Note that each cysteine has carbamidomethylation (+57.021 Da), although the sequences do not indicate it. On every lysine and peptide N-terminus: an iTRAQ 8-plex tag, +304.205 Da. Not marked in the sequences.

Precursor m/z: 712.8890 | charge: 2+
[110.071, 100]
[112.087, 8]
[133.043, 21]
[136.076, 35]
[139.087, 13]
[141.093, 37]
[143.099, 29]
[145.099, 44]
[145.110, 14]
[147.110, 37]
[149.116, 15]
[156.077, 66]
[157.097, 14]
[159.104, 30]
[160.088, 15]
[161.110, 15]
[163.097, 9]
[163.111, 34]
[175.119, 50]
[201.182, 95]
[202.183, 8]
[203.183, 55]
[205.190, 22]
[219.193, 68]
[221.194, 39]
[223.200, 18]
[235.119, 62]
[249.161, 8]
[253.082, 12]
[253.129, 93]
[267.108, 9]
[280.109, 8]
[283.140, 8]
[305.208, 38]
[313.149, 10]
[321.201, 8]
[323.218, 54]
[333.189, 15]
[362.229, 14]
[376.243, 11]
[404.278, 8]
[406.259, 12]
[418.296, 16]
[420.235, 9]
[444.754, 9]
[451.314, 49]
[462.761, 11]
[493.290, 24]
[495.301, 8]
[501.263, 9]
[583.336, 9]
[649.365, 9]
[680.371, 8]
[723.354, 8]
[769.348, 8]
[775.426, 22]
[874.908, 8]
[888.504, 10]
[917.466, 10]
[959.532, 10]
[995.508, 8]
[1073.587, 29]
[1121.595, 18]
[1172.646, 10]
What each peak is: 156.077 is y1 +H | 253.129 is y2 +P | 406.259 is b1 +T | 493.290 is b2 +S | 775.426 is b5 +PGQ | 888.504 is b6 +L | 959.532 is b7 +A | 1073.587 is b8 +N | 1172.646 is b9 +V | 235.119 is y2-H2O | 501.263 is y10-H2O^2 | 283.140 is internal PGQ | 110.071 is Imm-H
Assignment: TSPGQLANVPH, 99%
Mods: only the fixed ones
Specificity: one end was not made by the enzyme
Order not shown by the fragments: P3-Q5

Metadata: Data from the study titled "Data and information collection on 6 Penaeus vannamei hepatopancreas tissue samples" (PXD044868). This one is from Penaeus vannamei. The sample: material: hepatopancreas; treatment: white spot syndrome virus infection; time: 12 h post infection. Proteins were proteolysed with trypsin. Acquired on Q Exactive HF.